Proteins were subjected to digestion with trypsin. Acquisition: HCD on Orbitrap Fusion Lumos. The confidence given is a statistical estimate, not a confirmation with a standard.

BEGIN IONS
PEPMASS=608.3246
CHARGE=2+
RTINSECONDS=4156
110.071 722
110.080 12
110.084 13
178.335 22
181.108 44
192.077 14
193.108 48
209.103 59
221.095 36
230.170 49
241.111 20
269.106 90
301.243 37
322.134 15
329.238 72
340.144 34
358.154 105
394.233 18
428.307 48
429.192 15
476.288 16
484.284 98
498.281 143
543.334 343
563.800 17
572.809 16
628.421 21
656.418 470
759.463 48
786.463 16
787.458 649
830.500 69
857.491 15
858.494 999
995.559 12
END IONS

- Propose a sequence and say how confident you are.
  (+229.16)-VVDLMAHMA - secure, 99%

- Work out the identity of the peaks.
  221.095 y2
358.154 y3
429.192 y4
329.238 b1
428.307 b2
543.334 b3
656.418 b4
787.458 b5
858.494 b6
995.559 b7
498.281 b7++
563.800 b8++
340.144 y3-H2O
301.243 a1
628.421 a4
759.463 a5
830.500 a6
181.108 int AH-CO
209.103 int AH
241.111 int HM-CO
269.106 int HM
110.071 immonium H
230.170 intact tag

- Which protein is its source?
  Glyceraldehyde-3-phosphate dehydrogenase (GAPDH, P04406), residues 324 to 332.